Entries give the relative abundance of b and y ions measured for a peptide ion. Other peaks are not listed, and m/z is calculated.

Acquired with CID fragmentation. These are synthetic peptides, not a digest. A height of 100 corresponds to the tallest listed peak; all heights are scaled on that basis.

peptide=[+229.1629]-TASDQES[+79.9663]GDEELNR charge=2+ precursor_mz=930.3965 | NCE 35
m/z 832.380; i 100; id y(7)
m/z 604.314; i 59; id b(4)
m/z 660.331; i 37; id y(5)
m/z 628.743; i 30; id y(10) 2+
m/z 861.415; i 15; id b(6)
m/z 531.289; i 13; id y(4)
m/z 1200.462; i 13; id b(9)
m/z 402.255; i 12; id b(2)
m/z 732.373; i 10; id b(5)
m/z 489.287; i 7; id b(3)
m/z 775.358; i 6; id y(6)
m/z 1329.505; i 6; id b(10)
m/z 1685.674; i 6; id b(13)
m/z 999.378; i 5; id y(8)
m/z 1458.547; i 5; id b(11)
m/z 331.218; i 4; id b(1)
m/z 686.257; i 4; id y(11) 2+
m/z 1256.479; i 3; id y(10)
m/z 729.773; i 2; id y(12) 2+
m/z 1028.413; i 2; id b(7)
m/z 1128.421; i 2; id y(9)
m/z 1529.575; i 2; id y(13)
m/z 1571.631; i 2; id b(12)
m/z 416.693; i 1; id y(7) 2+
m/z 500.193; i 1; id y(8) 2+
m/z 765.291; i 1; id y(13) 2+
m/z 1371.506; i 1; id y(11)

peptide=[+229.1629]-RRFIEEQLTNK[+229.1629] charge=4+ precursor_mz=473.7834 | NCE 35
m/z 490.319; i 100; id y(2)
m/z 651.380; i 68; id b(8) 2+
m/z 594.838; i 62; id b(7) 2+
m/z 506.286; i 58; id b(10) 3+
m/z 591.366; i 31; id y(3)
m/z 230.485; i 26; id b(3) 3+
m/z 701.904; i 24; id b(9) 2+
m/z 530.809; i 8; id b(6) 2+
m/z 354.208; i 5; id b(6) 3+
m/z 386.271; i 3; id b(1)
m/z 345.224; i 2; id b(3) 2+
m/z 352.729; i 2; id y(4) 2+
m/z 193.639; i 1; id b(1) 2+
m/z 602.343; i 1; id y(8) 2+
m/z 704.450; i 1; id y(4)

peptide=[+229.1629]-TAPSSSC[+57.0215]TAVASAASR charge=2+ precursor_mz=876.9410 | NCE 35
m/z 1351.627; i 100; id y(14)
m/z 1422.664; i 28; id y(15)
m/z 402.255; i 24; id b(2)
m/z 1191.588; i 24; id b(10)
m/z 833.448; i 19; id y(9)
m/z 331.218; i 14; id b(1)
m/z 562.294; i 14; id y(6)
m/z 676.317; i 12; id y(14) 2+
m/z 1262.625; i 11; id b(11)
m/z 661.363; i 10; id y(7)
m/z 1092.519; i 10; id b(9)
m/z 1167.542; i 10; id y(12)
m/z 732.400; i 9; id y(8)
m/z 1080.510; i 9; id y(11)
m/z 760.404; i 8; id b(6)
m/z 711.836; i 7; id y(15) 2+
m/z 1578.763; i 7; id b(15)
m/z 586.340; i 6; id b(4)
m/z 584.275; i 5; id y(12) 2+
m/z 993.478; i 5; id y(10)
m/z 1021.482; i 5; id b(8)
m/z 491.257; i 4; id y(5)
m/z 920.435; i 4; id b(7)
m/z 1254.574; i 4; id y(13)
m/z 1349.657; i 4; id b(12)
m/z 262.151; i 3; id y(2)
m/z 366.704; i 3; id y(8) 2+
m/z 499.308; i 3; id b(3)
m/z 673.372; i 3; id b(5)
m/z 540.759; i 2; id y(11) 2+
m/z 1420.694; i 2; id b(13)
m/z 1491.731; i 2; id b(14)
m/z 404.225; i 1; id y(4)
m/z 627.791; i 1; id y(13) 2+

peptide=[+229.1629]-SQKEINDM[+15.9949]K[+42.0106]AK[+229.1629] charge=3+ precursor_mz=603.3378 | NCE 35
m/z 447.313; i 100; id y(2)
m/z 376.276; i 76; id y(1)
m/z 617.418; i 39; id y(3)
m/z 497.265; i 34; id y(6) 2+
m/z 681.350; i 29; id b(9) 2+
m/z 815.482; i 28; id b(5)
m/z 382.731; i 25; id y(4) 2+
m/z 716.869; i 22; id b(10) 2+
m/z 440.244; i 21; id y(5) 2+
m/z 929.525; i 20; id b(6)
m/z 993.524; i 17; id y(6)
m/z 573.356; i 14; id b(3)
m/z 618.329; i 14; id y(8) 2+
m/z 702.398; i 14; id b(4)
m/z 682.376; i 13; id y(9) 2+
m/z 764.454; i 12; id y(4)
m/z 408.245; i 9; id b(5) 2+
m/z 553.807; i 9; id y(7) 2+
m/z 1044.552; i 9; id b(7)
m/z 522.780; i 8; id b(7) 2+
m/z 879.481; i 7; id y(5)
m/z 351.703; i 6; id b(4) 2+
m/z 309.213; i 5; id y(3) 2+
m/z 465.266; i 5; id b(6) 2+
m/z 1191.588; i 4; id b(8)
m/z 287.182; i 3; id b(3) 2+
m/z 445.261; i 3; id b(2)
m/z 596.297; i 3; id b(8) 2+
m/z 746.406; i 1; id y(10) 2+

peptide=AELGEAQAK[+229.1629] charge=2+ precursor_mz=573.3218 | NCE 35
m/z 473.282; i 100; id y(7) 2+
m/z 376.276; i 88; id y(1)
m/z 447.313; i 82; id y(2)
m/z 646.409; i 53; id y(4)
m/z 770.368; i 41; id b(8)
m/z 699.331; i 40; id b(7)
m/z 500.235; i 31; id b(5)
m/z 832.473; i 25; id y(6)
m/z 371.193; i 13; id b(4)
m/z 775.451; i 12; id y(5)
m/z 201.087; i 8; id b(2)
m/z 537.803; i 8; id y(8) 2+
m/z 314.171; i 7; id b(3)
m/z 388.229; i 5; id y(5) 2+
m/z 416.740; i 5; id y(6) 2+
m/z 323.708; i 4; id y(4) 2+
m/z 945.557; i 4; id y(7)

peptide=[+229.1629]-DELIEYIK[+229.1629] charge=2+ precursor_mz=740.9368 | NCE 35
m/z 376.276; i 100; id y(1)
m/z 781.466; i 88; id y(4)
m/z 587.324; i 83; id b(3)
m/z 652.423; i 80; id y(3)
m/z 700.408; i 79; id b(4)
m/z 829.450; i 71; id b(5)
m/z 474.240; i 66; id b(2)
m/z 894.550; i 65; id y(5)
m/z 992.514; i 62; id b(6)
m/z 1105.598; i 51; id b(7)
m/z 489.360; i 50; id y(2)
m/z 1007.634; i 40; id y(6)
m/z 345.197; i 35; id b(1)
m/z 1136.676; i 25; id y(7)
m/z 504.321; i 21; id y(6) 2+
m/z 447.779; i 9; id y(5) 2+
m/z 568.842; i 8; id y(7) 2+

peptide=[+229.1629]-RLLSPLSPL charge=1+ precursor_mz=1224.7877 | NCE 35
m/z 1093.693; i 100; id b(8)
m/z 996.640; i 88; id b(7)
m/z 909.608; i 51; id b(6)
m/z 699.471; i 28; id b(4)
m/z 612.439; i 24; id b(3)
m/z 386.271; i 23; id b(1)
m/z 613.356; i 23; id y(6)
m/z 499.355; i 15; id b(2)
m/z 526.324; i 11; id y(5)
m/z 796.524; i 11; id b(5)
m/z 839.524; i 7; id y(8)
m/z 726.440; i 3; id y(7)
m/z 429.271; i 1; id y(4)

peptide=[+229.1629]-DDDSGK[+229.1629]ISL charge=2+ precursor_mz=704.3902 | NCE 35
m/z 575.251; i 100; id b(3)
m/z 638.843; i 87; id b(8) 2+
m/z 833.529; i 81; id y(6)
m/z 595.327; i 65; id b(7) 2+
m/z 460.224; i 43; id b(2)
m/z 538.785; i 41; id b(6) 2+
m/z 948.556; i 36; id y(7)
m/z 345.197; i 16; id b(1)
m/z 689.476; i 15; id y(4)
m/z 1063.583; i 15; id y(8)
m/z 662.283; i 9; id b(4)
m/z 746.497; i 8; id y(5)
m/z 532.295; i 4; id y(8) 2+
m/z 719.305; i 4; id b(5)
m/z 474.782; i 3; id y(7) 2+
m/z 1076.562; i 1; id b(6)

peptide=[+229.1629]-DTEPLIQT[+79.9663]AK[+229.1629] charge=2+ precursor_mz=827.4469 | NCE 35
m/z 447.313; i 100; id y(2)
m/z 575.287; i 97; id b(3)
m/z 1079.606; i 60; id y(7)
m/z 898.508; i 43; id b(6)
m/z 376.276; i 37; id y(1)
m/z 756.385; i 26; id y(4)
m/z 345.197; i 24; id b(1)
m/z 1026.567; i 24; id b(7)
m/z 785.424; i 22; id b(5)
m/z 982.554; i 21; id y(6)
m/z 446.245; i 13; id b(2)
m/z 1309.697; i 13; id y(9)
m/z 869.469; i 10; id y(5)
m/z 1278.618; i 8; id b(9)
m/z 628.327; i 5; id y(3)
m/z 672.340; i 5; id b(4)
m/z 491.780; i 4; id y(6) 2+
m/z 540.307; i 2; id y(7) 2+
m/z 655.352; i 2; id y(9) 2+
m/z 1207.581; i 2; id b(8)
m/z 1208.649; i 1; id y(8)

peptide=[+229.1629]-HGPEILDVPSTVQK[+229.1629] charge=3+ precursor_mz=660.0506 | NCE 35
m/z 496.274; i 100; id b(7) 2+
m/z 888.535; i 52; id y(6)
m/z 729.424; i 46; id y(11) 2+
m/z 444.771; i 43; id y(6) 2+
m/z 545.808; i 43; id b(8) 2+
m/z 504.334; i 42; id y(2)
m/z 1090.609; i 32; id b(8)
m/z 737.909; i 22; id b(12) 2+
m/z 637.851; i 17; id b(10) 2+
m/z 376.276; i 15; id y(1)
m/z 603.403; i 13; id y(3)
m/z 594.335; i 11; id b(9) 2+
m/z 801.938; i 9; id b(13) 2+
m/z 494.305; i 8; id y(7) 2+
m/z 991.541; i 7; id b(7)
m/z 382.219; i 6; id b(5) 2+
m/z 688.375; i 6; id b(11) 2+
m/z 704.450; i 6; id y(4)
m/z 438.761; i 5; id b(6) 2+
m/z 791.482; i 5; id y(5)
m/z 876.514; i 4; id b(6)
m/z 367.229; i 3; id b(1)
m/z 763.430; i 3; id b(5)
m/z 806.461; i 3; id y(13) 2+
m/z 325.677; i 2; id b(4) 2+
m/z 608.361; i 2; id y(9) 2+
m/z 650.346; i 2; id b(4)
m/z 777.951; i 2; id y(12) 2+
m/z 987.604; i 2; id y(7)
m/z 1102.631; i 2; id y(8)
m/z 302.205; i 1; id y(3) 2+

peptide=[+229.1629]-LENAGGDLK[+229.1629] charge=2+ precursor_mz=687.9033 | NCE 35
m/z 489.360; i 100; id y(2)
m/z 886.447; i 90; id b(7)
m/z 657.377; i 50; id b(4)
m/z 472.297; i 21; id b(2)
m/z 903.510; i 21; id y(7)
m/z 376.276; i 18; id y(1)
m/z 586.340; i 17; id b(3)
m/z 718.430; i 16; id y(5)
m/z 789.467; i 14; id y(6)
m/z 1032.552; i 14; id y(8)
m/z 343.254; i 12; id b(1)
m/z 999.531; i 9; id b(8)
m/z 661.408; i 7; id y(4)
m/z 714.398; i 5; id b(5)
m/z 771.420; i 4; id b(6)
m/z 604.387; i 3; id y(3)
m/z 331.208; i 1; id y(4) 2+
m/z 359.718; i 1; id y(5) 2+
m/z 516.780; i 1; id y(8) 2+

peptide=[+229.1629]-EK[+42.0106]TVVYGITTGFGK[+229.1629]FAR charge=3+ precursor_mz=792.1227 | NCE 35
m/z 729.434; i 100; id b(4)
m/z 773.933; i 78; id y(12) 2+
m/z 828.503; i 70; id b(5)
m/z 1048.588; i 70; id b(7)
m/z 1112.641; i 62; id y(8)
m/z 692.401; i 53; id y(11) 2+
m/z 1008.578; i 44; id y(16) 2+
m/z 630.366; i 39; id b(3)
m/z 1100.625; i 39; id b(16) 2+
m/z 375.745; i 38; id y(4) 2+
m/z 991.566; i 37; id b(6)
m/z 1011.594; i 37; id y(7)
m/z 1213.689; i 35; id y(9)
m/z 524.797; i 33; id b(7) 2+
m/z 529.318; i 29; id b(2)
m/z 823.467; i 29; id y(13) 2+
m/z 556.824; i 28; id y(8) 2+
m/z 807.504; i 24; id y(5)
m/z 710.898; i 21; id b(11) 2+
m/z 607.348; i 19; id y(9) 2+
m/z 873.001; i 19; id y(14) 2+
m/z 954.572; i 19; id y(6)
m/z 1161.672; i 18; id b(8)
m/z 1383.795; i 17; id y(11)
m/z 506.301; i 15; id y(7) 2+
m/z 581.339; i 13; id b(8) 2+
m/z 631.863; i 13; id b(9) 2+
m/z 750.482; i 13; id y(4)
m/z 663.890; i 12; id y(10) 2+
m/z 359.213; i 11; id b(1)
m/z 404.256; i 10; id y(5) 2+
m/z 784.432; i 9; id b(12) 2+
m/z 414.755; i 8; id b(5) 2+
m/z 315.687; i 7; id b(3) 2+
m/z 393.224; i 7; id y(3)
m/z 246.156; i 4; id y(2)
m/z 1326.773; i 4; id y(10)
m/z 1363.767; i 4; id b(10)
m/z 1645.926; i 4; id y(13)
m/z 477.790; i 3; id y(6) 2+
m/z 496.287; i 3; id b(6) 2+
m/z 1420.788; i 3; id b(11)
m/z 812.943; i 2; id b(13) 2+
m/z 1262.719; i 2; id b(9)
m/z 1744.995; i 1; id y(14)